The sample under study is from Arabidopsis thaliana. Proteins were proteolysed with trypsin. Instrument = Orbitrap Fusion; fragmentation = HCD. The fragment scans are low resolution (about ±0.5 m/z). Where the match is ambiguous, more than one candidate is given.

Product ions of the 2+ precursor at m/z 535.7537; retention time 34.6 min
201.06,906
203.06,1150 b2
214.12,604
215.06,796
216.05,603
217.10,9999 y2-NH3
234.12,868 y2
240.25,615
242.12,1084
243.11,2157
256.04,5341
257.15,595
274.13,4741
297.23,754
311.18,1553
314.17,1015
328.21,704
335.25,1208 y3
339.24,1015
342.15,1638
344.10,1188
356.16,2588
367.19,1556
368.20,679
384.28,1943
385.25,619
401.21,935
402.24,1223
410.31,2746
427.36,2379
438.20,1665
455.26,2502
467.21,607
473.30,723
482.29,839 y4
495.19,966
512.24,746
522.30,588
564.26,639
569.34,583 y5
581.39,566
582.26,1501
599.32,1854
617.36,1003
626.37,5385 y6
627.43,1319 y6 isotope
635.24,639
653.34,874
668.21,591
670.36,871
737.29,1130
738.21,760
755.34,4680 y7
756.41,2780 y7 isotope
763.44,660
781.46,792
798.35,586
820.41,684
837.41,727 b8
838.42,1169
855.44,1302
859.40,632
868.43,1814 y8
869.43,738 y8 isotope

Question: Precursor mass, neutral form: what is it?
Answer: 1069.493 Da, i.e. (m/z − 1.00728) × 2.

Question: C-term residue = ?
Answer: That is lysine (K).

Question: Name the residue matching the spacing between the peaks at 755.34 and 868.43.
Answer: Taking the difference yields 113.09, in agreement with leucine or isoleucine (L/I), residue mass 113.08.

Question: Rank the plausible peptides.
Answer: {"SDIEGSFTSK": "99%"}

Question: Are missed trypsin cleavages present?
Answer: No, none.

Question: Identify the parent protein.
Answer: Cysteine-rich repeat secretory protein 38 (CRRSP38, Q9LRJ9), residues 40 to 49; the same sequence is also encoded elsewhere (other genes: 1).

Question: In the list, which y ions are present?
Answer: y2, y3, y4, y5, y6, y7 and y8.